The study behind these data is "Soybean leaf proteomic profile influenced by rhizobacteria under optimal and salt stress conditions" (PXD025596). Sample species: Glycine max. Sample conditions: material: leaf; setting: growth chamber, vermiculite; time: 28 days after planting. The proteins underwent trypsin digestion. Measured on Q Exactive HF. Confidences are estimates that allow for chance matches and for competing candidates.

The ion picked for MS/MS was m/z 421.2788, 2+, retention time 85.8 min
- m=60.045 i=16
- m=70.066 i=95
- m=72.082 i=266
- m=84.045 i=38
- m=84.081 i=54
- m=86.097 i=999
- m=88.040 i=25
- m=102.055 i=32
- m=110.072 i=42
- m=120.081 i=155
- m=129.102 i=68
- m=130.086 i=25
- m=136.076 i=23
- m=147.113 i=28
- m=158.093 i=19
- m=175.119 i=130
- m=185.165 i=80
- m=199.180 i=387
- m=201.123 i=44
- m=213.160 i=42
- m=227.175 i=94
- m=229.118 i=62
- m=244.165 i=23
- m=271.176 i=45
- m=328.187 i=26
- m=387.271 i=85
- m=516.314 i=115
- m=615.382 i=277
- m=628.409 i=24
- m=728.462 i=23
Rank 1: LIVEVLR
Certainty: 0.99
Runners-up: n/a
Modifications: none
Calculated mass: 840.5433 Da
Precursor mass error: -0.3 ppm
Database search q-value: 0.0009
Stretches of unproven order: V5-L6
Fragment ions:
* 72.082 = imm. V
* 84.045 = imm. E-18
* 86.097 = imm. L/I
* 102.055 = imm. E
* 158.093 = y1-17
* 175.119 = y1
* 185.165 = int. IV-28
* 199.180 = a2
* 201.123 = int. VE-28
* 213.160 = int. IV
* 227.175 = b2
* 229.118 = int. VE
* 271.176 = y2-17
* 328.187 = int. VEV
* 387.271 = y3
* 516.314 = y4
* 615.382 = y5
* 728.462 = y6